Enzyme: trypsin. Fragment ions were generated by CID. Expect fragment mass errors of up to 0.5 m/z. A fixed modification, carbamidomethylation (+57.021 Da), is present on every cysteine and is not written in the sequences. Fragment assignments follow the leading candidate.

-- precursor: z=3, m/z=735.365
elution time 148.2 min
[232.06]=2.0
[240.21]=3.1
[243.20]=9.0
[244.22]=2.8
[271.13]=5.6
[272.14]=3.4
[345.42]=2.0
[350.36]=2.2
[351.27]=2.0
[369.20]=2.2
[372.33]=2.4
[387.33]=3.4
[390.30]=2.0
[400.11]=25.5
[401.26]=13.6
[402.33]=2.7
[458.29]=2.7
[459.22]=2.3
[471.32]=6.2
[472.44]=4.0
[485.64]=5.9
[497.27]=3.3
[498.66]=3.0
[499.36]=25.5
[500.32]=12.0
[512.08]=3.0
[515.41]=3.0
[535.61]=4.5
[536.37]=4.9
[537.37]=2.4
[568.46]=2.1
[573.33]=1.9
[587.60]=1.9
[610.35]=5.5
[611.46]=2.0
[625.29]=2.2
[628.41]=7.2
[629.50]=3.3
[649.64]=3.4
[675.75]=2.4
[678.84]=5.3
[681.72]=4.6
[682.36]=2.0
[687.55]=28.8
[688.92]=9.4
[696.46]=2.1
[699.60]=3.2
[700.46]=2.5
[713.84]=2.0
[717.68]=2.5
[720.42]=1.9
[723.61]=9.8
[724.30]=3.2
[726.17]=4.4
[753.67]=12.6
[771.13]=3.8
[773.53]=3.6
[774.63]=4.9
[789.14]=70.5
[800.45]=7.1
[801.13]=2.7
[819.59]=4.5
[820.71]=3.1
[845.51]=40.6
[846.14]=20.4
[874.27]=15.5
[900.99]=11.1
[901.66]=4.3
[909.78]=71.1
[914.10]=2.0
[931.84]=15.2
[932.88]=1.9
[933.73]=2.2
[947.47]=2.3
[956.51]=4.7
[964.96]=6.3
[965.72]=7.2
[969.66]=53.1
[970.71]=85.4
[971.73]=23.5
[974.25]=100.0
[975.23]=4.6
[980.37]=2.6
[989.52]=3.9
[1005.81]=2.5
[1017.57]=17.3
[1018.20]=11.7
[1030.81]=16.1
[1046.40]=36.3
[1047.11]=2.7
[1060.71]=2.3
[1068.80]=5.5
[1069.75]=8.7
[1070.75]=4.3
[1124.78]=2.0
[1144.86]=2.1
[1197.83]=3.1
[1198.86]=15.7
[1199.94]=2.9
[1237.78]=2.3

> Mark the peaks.
y9(2+) at 568.46, y11(2+) at 688.92, y12(2+) at 753.67, y13(2+) at 789.14, y14(2+) at 845.51, y15(2+) at 909.78, y16(2+) at 974.25, y17(2+) at 1030.81, y17(3+) at 687.55, b4 at 387.33, b6 at 628.41, b9 at 956.51, b10 at 1069.75, y2-18 at 243.20, b4-18 at 369.20, b6-18 at 610.35, b6-18 isotope at 611.46, b6 isotope at 629.50, b10 isotope at 1070.75

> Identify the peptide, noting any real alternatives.
GSIEQIAEQLLDEMEKENK - almost certain